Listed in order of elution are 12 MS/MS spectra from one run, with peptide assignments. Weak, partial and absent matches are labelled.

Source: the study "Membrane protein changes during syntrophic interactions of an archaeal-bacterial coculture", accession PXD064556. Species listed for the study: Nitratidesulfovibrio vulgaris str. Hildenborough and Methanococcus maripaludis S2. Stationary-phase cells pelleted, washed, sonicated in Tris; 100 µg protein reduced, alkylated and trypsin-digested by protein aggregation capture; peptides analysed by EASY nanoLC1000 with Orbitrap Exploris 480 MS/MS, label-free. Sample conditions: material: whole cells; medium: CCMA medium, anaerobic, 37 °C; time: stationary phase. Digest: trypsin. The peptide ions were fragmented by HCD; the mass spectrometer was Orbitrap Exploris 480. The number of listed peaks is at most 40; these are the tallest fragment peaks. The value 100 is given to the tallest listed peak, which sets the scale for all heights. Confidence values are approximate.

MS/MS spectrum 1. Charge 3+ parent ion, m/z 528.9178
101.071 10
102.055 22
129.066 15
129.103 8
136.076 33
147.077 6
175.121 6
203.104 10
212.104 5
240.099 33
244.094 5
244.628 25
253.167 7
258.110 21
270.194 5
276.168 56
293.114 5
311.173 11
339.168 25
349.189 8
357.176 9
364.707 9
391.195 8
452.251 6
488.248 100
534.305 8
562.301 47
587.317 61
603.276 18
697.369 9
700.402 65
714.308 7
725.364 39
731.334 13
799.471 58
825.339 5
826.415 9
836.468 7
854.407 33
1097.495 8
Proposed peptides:
  IRYEYEQDPDTR (confident, 99%)
Mass error: +6.3 ppm
Share of listed intensity explained: 63%
Backbone bonds with an ion: 9 of 11
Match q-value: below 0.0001
Organism: Nitratidesulfovibrio vulgaris
Measured neutral mass: 1583.732 Da
Assigned peaks:
101.071 10 Imm-Q
102.055 22 Imm-E
129.066 15 unassigned
129.103 8 unassigned
136.076 33 Imm-Y
147.077 6 unassigned
175.121 6 y1+
203.104 10 unassigned
212.104 5 unassigned
240.099 33 EQ-H2O internal
244.094 5 QD internal
244.628 25 y4++
253.167 7 b2-NH3+
258.110 21 EQ internal
270.194 5 b2+
276.168 56 y2+
293.114 5 YE internal
311.173 11 unassigned
339.168 25 unassigned
349.189 8 unassigned
357.176 9 unassigned
364.707 9 unassigned
391.195 8 y3+
452.251 6 unassigned
488.248 100 y4+
534.305 8 a4+
562.301 47 b4+
587.317 61 unassigned
603.276 18 y5+
697.369 9 a5+
700.402 65 unassigned
714.308 7 y6-NH3+
725.364 39 b5+
731.334 13 y6+
799.471 58 unassigned
825.339 5 unassigned
826.415 9 a6+
836.468 7 unassigned
854.407 33 b6+
1097.495 8 b8+

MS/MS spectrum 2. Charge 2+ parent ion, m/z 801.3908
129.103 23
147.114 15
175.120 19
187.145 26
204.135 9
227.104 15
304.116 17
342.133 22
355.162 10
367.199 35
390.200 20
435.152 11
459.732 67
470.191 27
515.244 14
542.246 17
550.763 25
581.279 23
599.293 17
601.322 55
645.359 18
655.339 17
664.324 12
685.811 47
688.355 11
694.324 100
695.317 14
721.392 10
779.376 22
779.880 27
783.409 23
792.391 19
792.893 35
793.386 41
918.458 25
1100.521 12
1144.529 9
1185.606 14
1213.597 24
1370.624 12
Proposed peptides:
  TLPEQDSGEWRQR (probable, 90%)
Mass error: +4.8 ppm
Share of listed intensity explained: 44%
Backbone bonds with an ion: 5 of 12
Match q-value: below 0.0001
Organism: Nitratidesulfovibrio vulgaris
Measured neutral mass: 1600.767 Da
Assigned peaks:
129.103 23 unassigned
147.114 15 unassigned
175.120 19 y1+
187.145 26 a2+
204.135 9 unassigned
227.104 15 unassigned
304.116 17 unassigned
342.133 22 unassigned
355.162 10 PEQ internal
367.199 35 unassigned
390.200 20 unassigned
435.152 11 unassigned
459.732 67 y7++
470.191 27 PEQD internal
515.244 14 unassigned
542.246 17 unassigned
550.763 25 unassigned
581.279 23 y9++
599.293 17 unassigned
601.322 55 unassigned
645.359 18 y4+
655.339 17 unassigned
664.324 12 unassigned
685.811 47 y11-NH3++
688.355 11 unassigned
694.324 100 y11++
695.317 14 unassigned
721.392 10 unassigned
779.376 22 unassigned
779.880 27 unassigned
783.409 23 unassigned
792.391 19 precursor-H2O++
792.893 35 precursor-H2O++ isotope
793.386 41 unassigned
918.458 25 y7+
1100.521 12 unassigned
1144.529 9 unassigned
1185.606 14 unassigned
1213.597 24 unassigned
1370.624 12 y11-NH3+

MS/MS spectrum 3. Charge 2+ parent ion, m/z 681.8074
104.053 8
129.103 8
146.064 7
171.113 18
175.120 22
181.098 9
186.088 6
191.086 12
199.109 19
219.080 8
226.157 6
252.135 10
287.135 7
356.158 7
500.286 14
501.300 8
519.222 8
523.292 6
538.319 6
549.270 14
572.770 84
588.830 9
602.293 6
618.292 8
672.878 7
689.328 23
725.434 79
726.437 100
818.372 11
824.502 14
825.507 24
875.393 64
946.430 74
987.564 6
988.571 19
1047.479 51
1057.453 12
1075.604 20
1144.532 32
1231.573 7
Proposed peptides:
  MSPTAGESTYYR (confident, 99%)
Mass error: +5.9 ppm
Share of listed intensity explained: 52%
Backbone bonds with an ion: 9 of 11
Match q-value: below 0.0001
Organism: Methanococcus maripaludis
Measured neutral mass: 1361.600 Da
Assigned peaks:
104.053 8 Imm-M
129.103 8 unassigned
146.064 7 unassigned
171.113 18 PT-CO internal
175.120 22 y1+
181.098 9 PT-H2O internal
186.088 6 unassigned
191.086 12 a2+
199.109 19 PT internal
219.080 8 b2+
226.157 6 unassigned
252.135 10 unassigned
287.135 7 unassigned
356.158 7 unassigned
500.286 14 unassigned
501.300 8 unassigned
519.222 8 unassigned
523.292 6 unassigned
538.319 6 unassigned
549.270 14 unassigned
572.770 84 y10++
588.830 9 unassigned
602.293 6 y4+
618.292 8 unassigned
672.878 7 unassigned
689.328 23 y5+
725.434 79 unassigned
726.437 100 unassigned
818.372 11 y6+
824.502 14 unassigned
825.507 24 unassigned
875.393 64 y7+
946.430 74 y8+
987.564 6 unassigned
988.571 19 unassigned
1047.479 51 y9+
1057.453 12 unassigned
1075.604 20 unassigned
1144.532 32 y10+
1231.573 7 y11+
Looks chimeric with: GGATSYVPKPIDR (2+), giving b3+ 186.088, b4+ 287.135, y4+ 500.286, y6+ 725.434, y7+ 824.502, y8+ 987.564

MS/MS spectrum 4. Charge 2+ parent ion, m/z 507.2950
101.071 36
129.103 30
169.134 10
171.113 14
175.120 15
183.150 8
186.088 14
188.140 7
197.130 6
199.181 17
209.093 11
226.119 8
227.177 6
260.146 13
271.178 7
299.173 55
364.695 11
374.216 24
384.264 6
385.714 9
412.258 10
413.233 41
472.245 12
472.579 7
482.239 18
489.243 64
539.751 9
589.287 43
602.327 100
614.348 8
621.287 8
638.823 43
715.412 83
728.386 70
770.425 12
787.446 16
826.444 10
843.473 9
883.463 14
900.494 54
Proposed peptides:
  LGQLIDQAR (confident, 99%)
Mass error: +8.8 ppm
Share of listed intensity explained: 62%
Backbone bonds with an ion: 7 of 8
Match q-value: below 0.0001
Organism: Nitratidesulfovibrio vulgaris
Measured neutral mass: 1012.575 Da
Assigned peaks:
101.071 36 Imm-Q
129.103 30 unassigned
169.134 10 unassigned
171.113 14 b2+
175.120 15 y1+
183.150 8 unassigned
186.088 14 GQ internal
188.140 7 unassigned
197.130 6 unassigned
199.181 17 LI-CO internal
209.093 11 unassigned
226.119 8 unassigned
227.177 6 LI internal
260.146 13 unassigned
271.178 7 a3+
299.173 55 b3+
364.695 11 unassigned
374.216 24 y3+
384.264 6 a4+
385.714 9 unassigned
412.258 10 b4+
413.233 41 y7-H2O++
472.245 12 unassigned
472.579 7 unassigned
482.239 18 unassigned
489.243 64 y4+
539.751 9 unassigned
589.287 43 unassigned
602.327 100 y5+
614.348 8 unassigned
621.287 8 unassigned
638.823 43 unassigned
715.412 83 y6+
728.386 70 unassigned
770.425 12 unassigned
787.446 16 unassigned
826.444 10 y7-NH3+
843.473 9 y7+
883.463 14 y8-NH3+
900.494 54 y8+

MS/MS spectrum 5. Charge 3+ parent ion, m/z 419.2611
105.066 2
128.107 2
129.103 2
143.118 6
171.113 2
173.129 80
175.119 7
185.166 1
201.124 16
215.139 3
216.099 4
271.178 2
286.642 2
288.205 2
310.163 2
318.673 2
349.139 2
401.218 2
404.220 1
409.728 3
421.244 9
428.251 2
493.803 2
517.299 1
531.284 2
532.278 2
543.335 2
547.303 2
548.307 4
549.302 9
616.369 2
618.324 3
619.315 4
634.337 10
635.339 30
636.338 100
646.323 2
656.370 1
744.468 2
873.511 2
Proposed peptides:
  GIVIEKVGLEAK (probable, 90%)
Mass error: +5.4 ppm
Share of listed intensity explained: 11%
Backbone bonds with an ion: 6 of 11
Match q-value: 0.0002
Organism: Methanococcus maripaludis
Measured neutral mass: 1254.761 Da
Assigned peaks:
105.066 2 unassigned
128.107 2 unassigned
129.103 2 y1-H2O+
143.118 6 a2+
171.113 2 b2+
173.129 80 unassigned
175.119 7 unassigned
185.166 1 unassigned
201.124 16 y2-NH3+
215.139 3 unassigned
216.099 4 unassigned
271.178 2 unassigned
286.642 2 unassigned
288.205 2 unassigned
310.163 2 unassigned
318.673 2 unassigned
349.139 2 unassigned
401.218 2 unassigned
404.220 1 unassigned
409.728 3 unassigned
421.244 9 unassigned
428.251 2 y8-H2O++
493.803 2 y9++
517.299 1 y5+
531.284 2 unassigned
532.278 2 unassigned
543.335 2 y10++
547.303 2 unassigned
548.307 4 unassigned
549.302 9 unassigned
616.369 2 y6+
618.324 3 unassigned
619.315 4 unassigned
634.337 10 unassigned
635.339 30 unassigned
636.338 100 unassigned
646.323 2 unassigned
656.370 1 unassigned
744.468 2 y7+
873.511 2 y8+

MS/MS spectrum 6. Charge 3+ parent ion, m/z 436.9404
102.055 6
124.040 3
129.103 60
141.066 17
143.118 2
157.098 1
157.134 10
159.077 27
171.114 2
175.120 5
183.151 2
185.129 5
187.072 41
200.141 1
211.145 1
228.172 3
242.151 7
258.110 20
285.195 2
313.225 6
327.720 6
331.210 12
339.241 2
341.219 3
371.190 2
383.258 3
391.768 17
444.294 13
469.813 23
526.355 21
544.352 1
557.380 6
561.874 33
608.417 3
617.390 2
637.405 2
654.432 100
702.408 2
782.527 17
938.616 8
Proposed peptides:
  GEALGVKPIIGVR (confident, 99%)
Mass error: +5.2 ppm
Share of listed intensity explained: 93%
Backbone bonds with an ion: 9 of 12
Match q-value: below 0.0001
Organism: Nitratidesulfovibrio vulgaris
Measured neutral mass: 1307.799 Da
Assigned peaks:
102.055 6 Imm-E
124.040 3 unassigned
129.103 60 GV-CO internal
141.066 17 unassigned
143.118 2 LG-CO internal
157.098 1 GV internal
157.134 10 AL-CO internal
159.077 27 a2+
171.114 2 LG internal
175.120 5 y1+
183.151 2 PI-CO internal
185.129 5 AL internal
187.072 41 b2+
200.141 1 unassigned
211.145 1 PI internal
228.172 3 VK internal
242.151 7 ALG internal
258.110 20 b3+
285.195 2 GVK internal
313.225 6 unassigned
327.720 6 y6++
331.210 12 y3+
339.241 2 KPI internal
341.219 3 ALGV internal
371.190 2 b4+
383.258 3 y7-NH3++
391.768 17 y7++
444.294 13 y4+
469.813 23 y9++
526.355 21 y10++
544.352 1 unassigned
557.380 6 y5+
561.874 33 y11++
608.417 3 unassigned
617.390 2 y12-H2O++
637.405 2 y6-NH3+
654.432 100 y6+
702.408 2 unassigned
782.527 17 y7+
938.616 8 y9+

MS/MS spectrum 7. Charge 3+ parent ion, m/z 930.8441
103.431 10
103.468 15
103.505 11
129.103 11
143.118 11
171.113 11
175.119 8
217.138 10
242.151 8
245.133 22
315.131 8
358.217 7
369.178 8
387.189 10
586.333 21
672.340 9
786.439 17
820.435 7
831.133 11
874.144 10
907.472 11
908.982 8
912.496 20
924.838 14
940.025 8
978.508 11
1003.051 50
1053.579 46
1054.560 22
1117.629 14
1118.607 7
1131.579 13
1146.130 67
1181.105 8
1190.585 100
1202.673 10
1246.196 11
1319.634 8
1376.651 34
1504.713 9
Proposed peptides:
  GLESLGKTPEQLREQVLPEAQQIAR (probable, 90%)
Mass error: +2.5 ppm
Share of listed intensity explained: 48%
Backbone bonds with an ion: 9 of 24
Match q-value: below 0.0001
Organism: Nitratidesulfovibrio vulgaris
Measured neutral mass: 2789.510 Da
Assigned peaks:
103.431 10 unassigned
103.468 15 unassigned
103.505 11 unassigned
129.103 11 unassigned
143.118 11 a2+
171.113 11 b2+
175.119 8 y1+
217.138 10 unassigned
242.151 8 QL internal
245.133 22 unassigned
315.131 8 unassigned
358.217 7 unassigned
369.178 8 b4-H2O+
387.189 10 b4+
586.333 21 unassigned
672.340 9 unassigned
786.439 17 b8+
820.435 7 unassigned
831.133 11 y22+++
874.144 10 y23+++
907.472 11 unassigned
908.982 8 unassigned
912.496 20 y8+
924.838 14 precursor-H2O+++
940.025 8 b17++
978.508 11 unassigned
1003.051 50 y17++
1053.579 46 y18++
1054.560 22 unassigned
1117.629 14 y19++
1118.607 7 unassigned
1131.579 13 unassigned
1146.130 67 y20++
1181.105 8 unassigned
1190.585 100 unassigned
1202.673 10 y21++
1246.196 11 y22++
1319.634 8 unassigned
1376.651 34 unassigned
1504.713 9 unassigned
Looks chimeric with: MLIQGEPDASSFPSGGLR (2+), giving b2+ 245.133, b3+ 358.217, y6+ 586.333, b6+ 672.340, y8+ 820.435, y9+ 907.472, y10+ 978.508, y12+ 1190.585, y13+ 1319.634, y14+ 1376.651, y15+ 1504.713

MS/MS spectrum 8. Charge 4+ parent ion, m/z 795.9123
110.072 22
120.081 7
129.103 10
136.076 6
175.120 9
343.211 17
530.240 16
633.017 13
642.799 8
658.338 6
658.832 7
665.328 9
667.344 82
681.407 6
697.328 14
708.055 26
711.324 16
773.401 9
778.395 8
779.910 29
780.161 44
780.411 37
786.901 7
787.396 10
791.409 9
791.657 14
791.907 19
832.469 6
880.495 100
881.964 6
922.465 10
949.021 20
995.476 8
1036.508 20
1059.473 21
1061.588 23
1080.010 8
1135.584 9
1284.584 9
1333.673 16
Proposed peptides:
  M(+15.99)RPHTGSFEPQHPVSDRELVQILTAYR (possible, 60%)
Measured neutral mass: 3179.620 Da
Assigned peaks:
110.072 22 Imm-H
120.081 7 Imm-F
129.103 10 unassigned
136.076 6 Imm-Y
175.120 9 y1+
343.211 17 unassigned
530.240 16 b9++
633.017 13 y16+++
642.799 8 b11++
658.338 6 unassigned
658.832 7 unassigned
665.328 9 unassigned
667.344 82 unassigned
681.407 6 y11++
697.328 14 unassigned
708.055 26 y18+++
711.324 16 b12++
773.401 9 unassigned
778.395 8 unassigned
779.910 29 precursor-CH4SO++++
780.161 44 precursor-CH4SO++++ isotope
780.411 37 precursor-CH4SO++++ 2nd isotope
786.901 7 unassigned
787.396 10 unassigned
791.409 9 precursor-H2O++++
791.657 14 precursor-NH3++++
791.907 19 precursor-NH3++++ isotope
832.469 6 unassigned
880.495 100 y15++
881.964 6 unassigned
922.465 10 unassigned
949.021 20 y16++
995.476 8 b9-CH4SO+
1036.508 20 unassigned
1059.473 21 b9+
1061.588 23 y18++
1080.010 8 unassigned
1135.584 9 unassigned
1284.584 9 b11+
1333.673 16 unassigned

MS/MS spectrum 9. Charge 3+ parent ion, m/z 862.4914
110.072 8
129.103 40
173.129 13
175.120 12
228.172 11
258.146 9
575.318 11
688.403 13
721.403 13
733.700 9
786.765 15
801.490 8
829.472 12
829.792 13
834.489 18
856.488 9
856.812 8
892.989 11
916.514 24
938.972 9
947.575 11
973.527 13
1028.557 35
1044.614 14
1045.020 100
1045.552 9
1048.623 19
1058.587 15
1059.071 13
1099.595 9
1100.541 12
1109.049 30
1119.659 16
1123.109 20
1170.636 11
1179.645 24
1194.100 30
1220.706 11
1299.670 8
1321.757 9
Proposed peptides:
  VKIEGLKELSESEVKDILALSER (probable, 90%)
Mass error: +7.7 ppm
Share of listed intensity explained: 32%
Backbone bonds with an ion: 10 of 22
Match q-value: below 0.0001
Organism: Nitratidesulfovibrio vulgaris
Measured neutral mass: 2584.452 Da
Assigned peaks:
110.072 8 unassigned
129.103 40 unassigned
173.129 13 unassigned
175.120 12 y1+
228.172 11 b2+
258.146 9 unassigned
575.318 11 y5+
688.403 13 y6+
721.403 13 unassigned
733.700 9 unassigned
786.765 15 y21+++
801.490 8 y7+
829.472 12 unassigned
829.792 13 unassigned
834.489 18 unassigned
856.488 9 precursor-H2O+++
856.812 8 precursor-NH3+++
892.989 11 b16++
916.514 24 y8+
938.972 9 unassigned
947.575 11 unassigned
973.527 13 y17++
1028.557 35 unassigned
1044.614 14 y9+
1045.020 100 unassigned
1045.552 9 unassigned
1048.623 19 unassigned
1058.587 15 y19++
1059.071 13 unassigned
1099.595 9 unassigned
1100.541 12 unassigned
1109.049 30 unassigned
1119.659 16 unassigned
1123.109 20 y20++
1170.636 11 y21-H2O++
1179.645 24 y21++
1194.100 30 unassigned
1220.706 11 unassigned
1299.670 8 unassigned
1321.757 9 unassigned

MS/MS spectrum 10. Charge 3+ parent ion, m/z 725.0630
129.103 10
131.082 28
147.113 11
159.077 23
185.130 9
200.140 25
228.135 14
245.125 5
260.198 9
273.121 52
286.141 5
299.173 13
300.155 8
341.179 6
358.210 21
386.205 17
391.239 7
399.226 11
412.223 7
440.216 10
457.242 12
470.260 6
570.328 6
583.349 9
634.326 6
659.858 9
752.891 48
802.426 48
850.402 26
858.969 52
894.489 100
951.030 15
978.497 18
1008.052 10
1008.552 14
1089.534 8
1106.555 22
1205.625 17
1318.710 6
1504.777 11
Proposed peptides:
  SANIALVGELVQKSENEMLK (confident, 99%)
Mass error: +9.7 ppm
Share of listed intensity explained: 97%
Backbone bonds with an ion: 15 of 19
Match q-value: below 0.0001
Organism: Nitratidesulfovibrio vulgaris
Measured neutral mass: 2172.167 Da
Assigned peaks:
129.103 10 y1-H2O+
131.082 28 a2+
147.113 11 y1+
159.077 23 b2+
185.130 9 IA internal
200.140 25 NI-CO internal
228.135 14 NI internal
245.125 5 a3+
260.198 9 y2+
273.121 52 b3+
286.141 5 VGE internal
299.173 13 ANI internal
300.155 8 GEL internal
341.179 6 unassigned
358.210 21 a4+
386.205 17 b4+
391.239 7 y3+
399.226 11 LVGE internal
412.223 7 unassigned
440.216 10 b5-NH3+
457.242 12 b5+
470.260 6 ELVQ internal
570.328 6 b6+
583.349 9 unassigned
634.326 6 y5+
659.858 9 y11++
752.891 48 y13++
802.426 48 y14++
850.402 26 y7+
858.969 52 y15++
894.489 100 y16++
951.030 15 y17++
978.497 18 y8+
1008.052 10 y18++
1008.552 14 y18++ isotope
1089.534 8 y9-NH3+
1106.555 22 y9+
1205.625 17 y10+
1318.710 6 y11+
1504.777 11 y13+

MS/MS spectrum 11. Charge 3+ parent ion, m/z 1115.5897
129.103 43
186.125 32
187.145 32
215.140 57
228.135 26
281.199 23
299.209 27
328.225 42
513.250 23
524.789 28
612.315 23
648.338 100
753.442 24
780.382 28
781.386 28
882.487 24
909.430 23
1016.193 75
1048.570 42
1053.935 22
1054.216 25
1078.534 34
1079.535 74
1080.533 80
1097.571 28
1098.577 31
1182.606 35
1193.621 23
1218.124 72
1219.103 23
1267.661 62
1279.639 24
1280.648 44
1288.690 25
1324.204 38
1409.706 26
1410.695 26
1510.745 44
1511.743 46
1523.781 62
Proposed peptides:
  GKLPGNMLVATVMSNMALEVFMKEHGGTLLR (probable, 90%)
Mass error: +5.8 ppm
Share of listed intensity explained: 37%
Backbone bonds with an ion: 9 of 30
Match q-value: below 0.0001
Organism: Nitratidesulfovibrio vulgaris
Measured neutral mass: 3343.747 Da
Assigned peaks:
129.103 43 unassigned
186.125 32 b2+
187.145 32 unassigned
215.140 57 unassigned
228.135 26 unassigned
281.199 23 b3-H2O+
299.209 27 b3+
328.225 42 TLL internal
513.250 23 PGNML internal
524.789 28 unassigned
612.315 23 unassigned
648.338 100 unassigned
753.442 24 y7+
780.382 28 unassigned
781.386 28 unassigned
882.487 24 y8+
909.430 23 unassigned
1016.193 75 y28+++
1048.570 42 unassigned
1053.935 22 unassigned
1054.216 25 unassigned
1078.534 34 unassigned
1079.535 74 unassigned
1080.533 80 unassigned
1097.571 28 unassigned
1098.577 31 unassigned
1182.606 35 y21++
1193.621 23 unassigned
1218.124 72 y22++
1219.103 23 unassigned
1267.661 62 y23++
1279.639 24 unassigned
1280.648 44 unassigned
1288.690 25 y11+
1324.204 38 y24++
1409.706 26 unassigned
1410.695 26 unassigned
1510.745 44 unassigned
1511.743 46 unassigned
1523.781 62 y28++

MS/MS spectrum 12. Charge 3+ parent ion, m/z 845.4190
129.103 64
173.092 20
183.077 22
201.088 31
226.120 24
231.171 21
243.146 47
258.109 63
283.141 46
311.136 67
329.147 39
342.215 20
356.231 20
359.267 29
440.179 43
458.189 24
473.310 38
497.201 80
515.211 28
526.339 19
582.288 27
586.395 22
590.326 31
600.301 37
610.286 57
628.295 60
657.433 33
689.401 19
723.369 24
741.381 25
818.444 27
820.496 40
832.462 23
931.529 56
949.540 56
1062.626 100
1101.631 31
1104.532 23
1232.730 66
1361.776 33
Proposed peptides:
  EPSFGPAYNNLALAYFELGDFAK (possible, 50%)
Measured neutral mass: 2533.235 Da
Assigned peaks:
129.103 64 y1-H2O+
173.092 20 unassigned
183.077 22 unassigned
201.088 31 unassigned
226.120 24 unassigned
231.171 21 unassigned
243.146 47 unassigned
258.109 63 unassigned
283.141 46 unassigned
311.136 67 unassigned
329.147 39 unassigned
342.215 20 unassigned
356.231 20 unassigned
359.267 29 unassigned
440.179 43 unassigned
458.189 24 unassigned
473.310 38 unassigned
497.201 80 unassigned
515.211 28 unassigned
526.339 19 unassigned
582.288 27 unassigned
586.395 22 unassigned
590.326 31 unassigned
600.301 37 unassigned
610.286 57 unassigned
628.295 60 unassigned
657.433 33 unassigned
689.401 19 unassigned
723.369 24 unassigned
741.381 25 unassigned
818.444 27 unassigned
820.496 40 unassigned
832.462 23 unassigned
931.529 56 unassigned
949.540 56 unassigned
1062.626 100 unassigned
1101.631 31 unassigned
1104.532 23 unassigned
1232.730 66 unassigned
1361.776 33 unassigned
Looks chimeric with: EAGAEGIIEYALNKVI (2+), giving b2+ 201.088, y2+ 231.171, b3+ 258.109, b4+ 329.147, y3+ 359.267, b5+ 458.189, y4+ 473.310, b6+ 515.211, y5+ 586.395, b7+ 628.295, y6+ 657.433, b8+ 741.381, y7+ 820.496, y8+ 949.540, y9+ 1062.626, y11+ 1232.730, y12+ 1361.776